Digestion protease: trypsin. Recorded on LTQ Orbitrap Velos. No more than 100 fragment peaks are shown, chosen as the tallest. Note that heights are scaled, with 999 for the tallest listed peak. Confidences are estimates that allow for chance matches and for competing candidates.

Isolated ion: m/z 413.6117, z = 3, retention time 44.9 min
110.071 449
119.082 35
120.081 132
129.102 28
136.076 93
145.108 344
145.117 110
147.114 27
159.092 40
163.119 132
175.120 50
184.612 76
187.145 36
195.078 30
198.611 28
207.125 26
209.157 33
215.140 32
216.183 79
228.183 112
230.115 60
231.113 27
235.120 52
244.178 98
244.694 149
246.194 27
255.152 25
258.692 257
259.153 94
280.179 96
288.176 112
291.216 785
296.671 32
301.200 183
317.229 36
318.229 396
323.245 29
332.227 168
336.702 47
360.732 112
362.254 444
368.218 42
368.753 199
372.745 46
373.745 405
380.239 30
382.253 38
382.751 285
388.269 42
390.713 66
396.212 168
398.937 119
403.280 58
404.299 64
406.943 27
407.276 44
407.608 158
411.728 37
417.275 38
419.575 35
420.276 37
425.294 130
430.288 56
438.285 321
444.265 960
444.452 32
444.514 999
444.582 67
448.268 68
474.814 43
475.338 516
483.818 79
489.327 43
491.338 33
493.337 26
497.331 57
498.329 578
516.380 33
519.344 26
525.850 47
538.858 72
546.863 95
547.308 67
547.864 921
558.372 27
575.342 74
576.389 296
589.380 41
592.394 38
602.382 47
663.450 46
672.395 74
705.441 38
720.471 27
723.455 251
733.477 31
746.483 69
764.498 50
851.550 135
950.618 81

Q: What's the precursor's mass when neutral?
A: Multiplying (m/z − 1.00728) by 3 gives a neutral mass of 1237.813 Da.

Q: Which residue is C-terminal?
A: K, that is, lysine.

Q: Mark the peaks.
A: 291.22 y1 +K(+144.10) | 362.25 y2 +A | 475.34 y3 +L | 576.39 y4 +T | 723.46 y5 +F | 498.33 y6++ +K(+144.10) | 244.18 b1 +(+144.10)-V | 516.38 b2 +K(+144.10) | 258.69 b2++ | 663.45 b3 +F | 332.23 b3++ | 764.50 b4 +T | 382.75 b4++ | 474.81 b6++ +LA | 558.37 y4-H2O | 280.18 y4-NH3++ | 705.44 y5-H2O | 489.33 y6-H2O++ | 746.48 b4-H2O | 373.75 b4-H2O++ | 430.29 b5-H2O++ | 216.18 a1 | 407.61 precursor-H2O+++ | 120.08 immonium F | 145.11 whole tag

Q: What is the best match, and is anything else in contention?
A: (+144.10)-VK(+144.10)FTLAK(+144.10)
Confidence: 99%
Lower-ranked matches: n/a